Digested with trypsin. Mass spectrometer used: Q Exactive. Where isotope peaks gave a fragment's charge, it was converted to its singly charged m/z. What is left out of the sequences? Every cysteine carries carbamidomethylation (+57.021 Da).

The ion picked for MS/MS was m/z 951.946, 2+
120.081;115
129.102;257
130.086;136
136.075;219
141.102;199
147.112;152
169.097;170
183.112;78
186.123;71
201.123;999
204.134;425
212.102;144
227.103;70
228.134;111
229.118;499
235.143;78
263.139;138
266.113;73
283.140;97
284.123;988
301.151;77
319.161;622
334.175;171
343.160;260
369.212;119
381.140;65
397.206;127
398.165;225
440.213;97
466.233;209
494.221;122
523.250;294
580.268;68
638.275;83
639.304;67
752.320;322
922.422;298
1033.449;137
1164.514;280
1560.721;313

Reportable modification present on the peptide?
Yes, as follows: deamidation on N16.

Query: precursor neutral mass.
Multiplying (m/z − 1.00728) by 2 gives a neutral mass of 1901.877 Da.

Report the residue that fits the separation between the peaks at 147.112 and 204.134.
The spacing of 57.022 matches glycine (G), whose residue mass is 57.021.

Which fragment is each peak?
* 147.112 = y1
* 204.134 = y2
* 319.161 = y3
* 466.233 = y4
* 523.250 = y5
* 638.275 = y6
* 752.320 = y7
* 922.422 = y9
* 1164.514 = y11
* 639.304 = y12++
* 1560.721 = y15
* 229.118 = b2
* 343.160 = b3
* 440.213 = b4
* 129.102 = y1-H2O
* 130.086 = y1-NH3
* 186.123 = y2-H2O
* 301.151 = y3-H2O
* 1033.449 = y10-NH3
* 494.221 = b5-NH3
* 201.123 = a2
* 141.102 = int PA-CO
* 169.097 = int PA
* 212.102 = int NP
* 228.134 = int LN
* 283.140 = int NPA
* 284.123 = int PAD
* 397.206 = int PADI
* 398.165 = int NPAD
* 120.081 = immonium F

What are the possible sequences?
DLNPADINQGINDGFN(+0.98)GK (near certain)